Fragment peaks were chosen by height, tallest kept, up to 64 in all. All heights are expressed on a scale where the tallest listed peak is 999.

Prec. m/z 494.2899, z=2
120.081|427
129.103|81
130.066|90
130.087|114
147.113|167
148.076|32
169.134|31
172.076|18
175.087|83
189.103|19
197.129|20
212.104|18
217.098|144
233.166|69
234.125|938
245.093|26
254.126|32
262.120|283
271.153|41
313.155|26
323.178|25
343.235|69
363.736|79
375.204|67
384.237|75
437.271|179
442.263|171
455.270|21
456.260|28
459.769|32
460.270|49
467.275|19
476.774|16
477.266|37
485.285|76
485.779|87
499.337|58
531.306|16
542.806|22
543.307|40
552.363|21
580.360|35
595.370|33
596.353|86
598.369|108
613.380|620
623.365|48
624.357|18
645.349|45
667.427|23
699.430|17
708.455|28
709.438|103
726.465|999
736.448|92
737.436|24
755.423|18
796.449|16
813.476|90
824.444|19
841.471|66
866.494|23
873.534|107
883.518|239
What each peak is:
m/z 147.113: y1
m/z 343.235: y3
m/z 499.337: y4
m/z 613.380: y5
m/z 726.465: y6
m/z 363.736: y6^2
m/z 873.534: y7
m/z 437.271: y7^2
m/z 262.120: b2
m/z 375.204: b3
m/z 645.349: b5
m/z 323.178: b5^2
m/z 841.471: b7
m/z 129.103: y1-18
m/z 130.087: y1-17
m/z 596.353: y5-17
m/z 709.438: y6-17
m/z 245.093: b2-17
m/z 824.444: b7-17
m/z 234.125: a2
m/z 813.476: a7
m/z 485.285: p-18^2
m/z 485.779: p-17^2
m/z 169.134: int(PV-28)
m/z 197.129: int(PV)
m/z 271.153: int(NR)
m/z 384.237: int(INR)
m/z 467.275: int(NRPV)
m/z 531.306: int(FINR)
m/z 120.081: imm F
Best candidate: NFINRPVK
Reliability: high, 99%
PTMs: none; Chemical formula: C45H74N14O11; Precursor error: -0.9 ppm; Backbone bonds with an ion: 6 of 7; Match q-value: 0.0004; Protein match: Bifunctional ligase/repressor BirA (birA, P06709); Position in protein: 270-277; Precursor neutral mass: 986.565 Da; Specificity: one end was not made by the enzyme

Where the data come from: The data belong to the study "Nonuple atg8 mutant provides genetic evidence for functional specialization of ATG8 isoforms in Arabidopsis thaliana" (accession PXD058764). The sample comes from Arabidopsis thaliana. The sample: strain: Col-0; material: seedlings, 7-day-old; extract: streptavidin pull-down of biotinylated proteins, on-bead trypsin digest. For digestion, trypsin was used. Acquisition: HCD on Orbitrap Exploris 480.